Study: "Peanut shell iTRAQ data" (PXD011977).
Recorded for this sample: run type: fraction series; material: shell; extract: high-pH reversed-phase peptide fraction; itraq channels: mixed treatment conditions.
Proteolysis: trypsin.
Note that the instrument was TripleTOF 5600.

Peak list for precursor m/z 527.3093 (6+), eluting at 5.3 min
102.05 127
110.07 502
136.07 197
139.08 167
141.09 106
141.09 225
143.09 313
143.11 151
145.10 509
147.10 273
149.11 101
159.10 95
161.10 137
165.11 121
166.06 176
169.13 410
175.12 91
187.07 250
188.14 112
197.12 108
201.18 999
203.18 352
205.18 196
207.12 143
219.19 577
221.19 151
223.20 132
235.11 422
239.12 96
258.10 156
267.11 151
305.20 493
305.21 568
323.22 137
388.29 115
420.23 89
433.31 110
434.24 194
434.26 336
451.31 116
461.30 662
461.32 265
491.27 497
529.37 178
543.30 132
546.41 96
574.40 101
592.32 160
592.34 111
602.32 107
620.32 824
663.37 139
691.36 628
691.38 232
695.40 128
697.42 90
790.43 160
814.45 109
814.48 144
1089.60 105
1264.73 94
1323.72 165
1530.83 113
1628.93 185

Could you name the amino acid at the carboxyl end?
The residue is aspartate (D).

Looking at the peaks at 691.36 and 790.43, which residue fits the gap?
The residue mass of valine (V) is 99.07, which matches the gap of 99.07.

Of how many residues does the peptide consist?
A total of 17 residues.

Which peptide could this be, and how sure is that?
[iTRAQ8plex]-EGEAVIK[iTRAQ8plex]PVPHEHK[iTRAQ8plex]K[iTRAQ8plex]ED
Estimated confidence: near certain, 99%

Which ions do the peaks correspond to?
b1	434.26
b2	491.27
y8³⁺	543.30
a3	592.32
b3-H2O	602.32
b3	620.32
b4	691.36
y3	695.40
b5	790.43
y8²⁺	814.45
y5	1264.73
y7	1530.83

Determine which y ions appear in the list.
y3, y5, y7 and y8.

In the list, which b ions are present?
b1, b2, b3, b4 and b5.